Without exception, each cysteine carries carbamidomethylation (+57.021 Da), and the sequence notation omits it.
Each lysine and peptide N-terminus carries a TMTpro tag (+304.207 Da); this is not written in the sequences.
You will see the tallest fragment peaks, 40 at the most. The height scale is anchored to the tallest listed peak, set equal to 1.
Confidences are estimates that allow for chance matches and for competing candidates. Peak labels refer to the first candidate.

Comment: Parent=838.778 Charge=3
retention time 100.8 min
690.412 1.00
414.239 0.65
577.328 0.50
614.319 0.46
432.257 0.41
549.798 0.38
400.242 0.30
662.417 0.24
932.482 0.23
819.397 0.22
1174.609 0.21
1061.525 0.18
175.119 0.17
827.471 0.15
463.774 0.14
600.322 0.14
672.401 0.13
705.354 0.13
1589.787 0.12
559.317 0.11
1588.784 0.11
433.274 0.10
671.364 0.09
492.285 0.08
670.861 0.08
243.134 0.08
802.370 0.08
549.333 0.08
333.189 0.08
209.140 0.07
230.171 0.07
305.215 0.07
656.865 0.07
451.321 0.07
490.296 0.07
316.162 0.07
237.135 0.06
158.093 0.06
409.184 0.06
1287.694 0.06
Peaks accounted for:
175.119,y1 +R
333.189,y3 +TG
432.257,y4 +V
705.354,y7 +GTD
819.397,y8 +N
932.482,y9 +I
1061.525,y10 +E
1174.609,y11 +L
1287.694,y12 +I
1588.784,y15 +GDE
433.274,b1 +Q
490.296,b2 +G
577.328,b3 +S
690.412,b4 +L
827.471,b5 +H
414.239,b5^2+
463.774,b6^2+ +V
492.285,b7^2+ +G
549.798,b8^2+ +D
614.319,b9^2+ +E
670.861,b10^2+ +I
158.093,y1-17
316.162,y3-17
802.370,y8-17
559.317,b3-18
672.401,b4-18
549.333,a3
662.417,a4
209.140,internal HV-28
237.135,internal HV
243.134,internal EI
409.184,internal HVGD
305.215,tag ion
671.364,b10^2+ isotope
1589.787,y15 isotope
Shortlist:
1. QGSLHVGDEILEINGTDVTGR (confident, 99%)
Elemental formula: C100[13C]7H177N29[15N]2O38
Calculated mass: 2513.3046 Da
Matched intensity: 91%
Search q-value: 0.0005
From protein: 55 kDa erythrocyte membrane protein (Mpp1, Q6F6B2)
Residues: 109-129
Observed mass: 2513.312 Da

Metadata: Species of origin: Rattus norvegicus. The sample: material: whole brain. The digestion used trypsin. Instrument = Orbitrap Fusion; fragmentation = HCD.